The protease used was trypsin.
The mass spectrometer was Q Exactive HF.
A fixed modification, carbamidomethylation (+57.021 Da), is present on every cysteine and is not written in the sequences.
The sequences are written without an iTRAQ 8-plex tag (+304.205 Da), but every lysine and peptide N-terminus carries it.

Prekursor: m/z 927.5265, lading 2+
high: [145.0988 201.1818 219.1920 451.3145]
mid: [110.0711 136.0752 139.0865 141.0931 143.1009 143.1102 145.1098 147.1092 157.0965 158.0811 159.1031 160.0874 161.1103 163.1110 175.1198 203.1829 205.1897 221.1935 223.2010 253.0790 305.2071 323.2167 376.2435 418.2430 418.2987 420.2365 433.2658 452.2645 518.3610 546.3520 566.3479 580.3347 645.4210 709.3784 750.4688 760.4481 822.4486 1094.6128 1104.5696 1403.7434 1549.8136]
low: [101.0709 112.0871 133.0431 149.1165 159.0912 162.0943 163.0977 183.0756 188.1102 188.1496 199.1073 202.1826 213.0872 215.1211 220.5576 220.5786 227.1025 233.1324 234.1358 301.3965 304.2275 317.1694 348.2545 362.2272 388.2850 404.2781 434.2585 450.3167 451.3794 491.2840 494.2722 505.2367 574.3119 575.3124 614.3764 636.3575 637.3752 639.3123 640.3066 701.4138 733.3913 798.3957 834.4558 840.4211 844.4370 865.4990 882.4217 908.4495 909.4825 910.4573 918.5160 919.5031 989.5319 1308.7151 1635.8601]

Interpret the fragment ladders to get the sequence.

Neutral precursor mass: 1853.038 Da, from m/z 927.5265 at charge 2+.

The y ladder begins at 19.018 (water plus a proton) and is read from the C-terminus:
y1 451.3145: +432.2967 = K(+304.21)
y2 566.3479: +115.0334 = D
y3 637.3752: +71.0273 = A
y4 750.4688: +113.0936 = L/I
y5 865.4990: +115.0302 = D
y? 1094.6128: +229.1138 = a gap that may be Q + T (this step gives no order)
y? 1308.7151: +214.1023 = a gap that may be D + V (this step gives no order)
How far from the last y ion to MH+? 545.33 = a gap that may be L/I + Q, after taking off the terminal +304.21 (this step gives no order)

The b-ion series, read from the N-terminus, with a start of 1.007 (one proton):
b1 376.2435: +375.2362 = A with the terminal +304.21
b2 433.2658: +57.0223 = G
b3 546.3520: +113.0862 = L/I
b4 645.4210: +99.0690 = V
b5 760.4481: +115.0271 = a gap consistent with D
b7 918.5160: +158.0679 = a gap that may be A + S, or G + T (this step gives no order)
b9 1104.5696: +186.0536 = a gap that may be A + D, or E + G (this step gives no order)

Joining the ladders at b 918.5160 and y 865.4990: 71.04 = A

From these steps alone: AGLV<115.0271><158.0679>ADLADK. L = Leu or Ile.

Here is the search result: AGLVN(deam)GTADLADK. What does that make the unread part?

N(deam) accounts for the 115.0271 gap (calc. 115.027).
GT accounts for the 158.0679 gap (calc. 158.069).
Whole peptide: calculated 1853.036 Da, measured 1853.038.

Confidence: almost certain, 99%
Matched peaks:
m/z 348.25: a1
m/z 376.24: b1
m/z 433.27: b2
m/z 451.31: y1
m/z 518.36: a3
m/z 546.35: b3
m/z 566.35: y2
m/z 637.38: y3
m/z 645.42: b4
m/z 750.47: y4
m/z 760.45: b5
m/z 865.50: y5
m/z 918.52: b7
m/z 919.50: y6-NH3
m/z 1094.61: y8
m/z 1104.57: b9
m/z 1308.72: y10
m/z 1403.74: b12